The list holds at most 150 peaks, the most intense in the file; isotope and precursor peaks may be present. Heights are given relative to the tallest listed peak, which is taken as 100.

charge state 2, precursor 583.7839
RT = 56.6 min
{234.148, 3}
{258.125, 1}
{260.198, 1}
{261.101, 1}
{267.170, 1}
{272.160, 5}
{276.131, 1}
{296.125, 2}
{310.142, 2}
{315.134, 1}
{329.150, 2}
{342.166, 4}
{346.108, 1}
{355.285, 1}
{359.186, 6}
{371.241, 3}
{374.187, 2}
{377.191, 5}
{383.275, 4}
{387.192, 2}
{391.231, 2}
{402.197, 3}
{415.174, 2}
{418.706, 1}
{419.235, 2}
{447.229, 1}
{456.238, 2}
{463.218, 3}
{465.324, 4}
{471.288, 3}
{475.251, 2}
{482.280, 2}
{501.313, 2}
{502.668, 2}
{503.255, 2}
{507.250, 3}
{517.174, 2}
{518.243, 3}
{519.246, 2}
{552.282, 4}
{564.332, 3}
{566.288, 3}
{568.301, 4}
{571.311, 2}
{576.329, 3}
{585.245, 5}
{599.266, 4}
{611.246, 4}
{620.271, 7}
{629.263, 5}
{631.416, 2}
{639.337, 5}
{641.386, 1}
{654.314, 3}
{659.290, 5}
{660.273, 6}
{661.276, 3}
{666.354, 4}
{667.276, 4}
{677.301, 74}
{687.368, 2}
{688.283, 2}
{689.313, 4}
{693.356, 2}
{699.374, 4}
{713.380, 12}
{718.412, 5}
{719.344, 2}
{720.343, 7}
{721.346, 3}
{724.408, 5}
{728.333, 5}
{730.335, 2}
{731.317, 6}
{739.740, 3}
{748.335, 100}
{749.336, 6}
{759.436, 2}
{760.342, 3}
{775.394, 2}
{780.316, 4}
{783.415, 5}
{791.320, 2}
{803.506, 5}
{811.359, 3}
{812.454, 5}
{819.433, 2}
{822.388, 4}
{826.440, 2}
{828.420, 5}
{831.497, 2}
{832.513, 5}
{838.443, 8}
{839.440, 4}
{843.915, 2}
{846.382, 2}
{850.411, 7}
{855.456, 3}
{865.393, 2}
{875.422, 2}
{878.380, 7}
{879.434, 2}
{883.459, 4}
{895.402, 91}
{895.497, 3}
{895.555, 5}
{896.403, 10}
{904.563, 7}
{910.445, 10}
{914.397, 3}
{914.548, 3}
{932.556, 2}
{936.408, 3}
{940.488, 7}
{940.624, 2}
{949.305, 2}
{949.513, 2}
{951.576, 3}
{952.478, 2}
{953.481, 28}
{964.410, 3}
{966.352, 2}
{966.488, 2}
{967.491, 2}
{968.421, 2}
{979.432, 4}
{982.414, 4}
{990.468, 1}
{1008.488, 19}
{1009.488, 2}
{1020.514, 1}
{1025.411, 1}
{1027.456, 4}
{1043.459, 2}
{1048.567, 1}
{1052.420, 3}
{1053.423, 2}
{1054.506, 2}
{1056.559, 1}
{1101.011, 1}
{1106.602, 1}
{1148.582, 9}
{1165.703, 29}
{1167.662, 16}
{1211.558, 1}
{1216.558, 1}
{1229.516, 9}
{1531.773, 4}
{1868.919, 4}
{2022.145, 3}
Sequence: SALFAGNEW(ox)R
Probability correct: 75%
Observed mass: 1165.553 Da
Labelled peaks: [(377.191, "y2"), (620.271, "y4"), (677.301, "y5"), (748.335, "y6"), (895.402, "y7"), (1008.488, "y8"), (272.160, "b3"), (419.235, "b4"), (659.290, "y5-H2O"), (660.273, "y5-NH3"), (730.335, "y6-H2O"), (731.317, "y6-NH3"), (878.380, "y7-NH3"), (990.468, "y8-H2O"), (391.231, "a4"), (276.131, "int. FAG"), (661.276, "y5-NH3 M+1"), (749.336, "y6 M+1"), (896.403, "y7 M+1"), (1009.488, "y8 M+1")]

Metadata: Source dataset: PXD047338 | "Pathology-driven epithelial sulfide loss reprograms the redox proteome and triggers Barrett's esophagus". Derived from Homo sapiens. Sample details: material: esophageal biopsy. Enzymatic digestion was performed using trypsin. Measurements were performed with timsTOF Pro 2 as the instrument.